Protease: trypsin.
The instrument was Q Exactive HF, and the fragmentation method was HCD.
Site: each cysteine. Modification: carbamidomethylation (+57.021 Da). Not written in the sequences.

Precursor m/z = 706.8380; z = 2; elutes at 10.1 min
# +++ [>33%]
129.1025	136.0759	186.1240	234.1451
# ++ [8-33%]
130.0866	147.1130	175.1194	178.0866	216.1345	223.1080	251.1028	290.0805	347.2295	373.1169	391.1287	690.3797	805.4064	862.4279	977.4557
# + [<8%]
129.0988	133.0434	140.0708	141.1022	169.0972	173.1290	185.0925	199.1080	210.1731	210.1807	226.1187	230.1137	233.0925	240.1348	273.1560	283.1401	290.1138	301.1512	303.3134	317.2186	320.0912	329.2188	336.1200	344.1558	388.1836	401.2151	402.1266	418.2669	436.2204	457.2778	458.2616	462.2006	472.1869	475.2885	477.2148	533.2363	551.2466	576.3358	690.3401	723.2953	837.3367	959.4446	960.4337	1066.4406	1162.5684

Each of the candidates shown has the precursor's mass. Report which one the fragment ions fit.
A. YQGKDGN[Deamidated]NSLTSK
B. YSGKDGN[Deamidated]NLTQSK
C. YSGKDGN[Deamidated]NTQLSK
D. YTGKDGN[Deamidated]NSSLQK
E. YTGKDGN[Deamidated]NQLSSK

The answer is C. b and y ion matches: 2 for A, 13 for B, 16 for C, 2 for D and 2 for E.

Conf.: very strong, 99%
Fragment ions: 129.1025 [y1-H2O], 130.0866 [y1-NH3], 136.0759 [immonium Y], 147.1130 [y1], 186.1240 [int(GK)], 216.1345 [y2-H2O], 223.1080 [a2], 230.1137 [int(TQ)], 233.0925 [b2-H2O], 234.1451 [y2], 251.1028 [b2], 273.1560 [int(SGK)], 290.1138 [b3-H2O], 301.1512 [int(GKD)], 329.2188 [y3-H2O], 344.1558 [int(NTQ)], 347.2295 [y3], 388.1836 [int(SGKD)], 402.1266 [int(DGN[Deamidated]N)], 436.2204 [b4], 457.2778 [y4-H2O], 458.2616 [y4-NH3], 475.2885 [y4], 533.2363 [b5-H2O], 551.2466 [b5], 576.3358 [y5], 690.3797 [y6], 723.2953 [b7], 805.4064 [y7], 837.3367 [b8], 862.4279 [y8], 959.4446 [y9-H2O], 960.4337 [y9-NH3], 977.4557 [y9], 1066.4406 [b10], 1162.5684 [y11]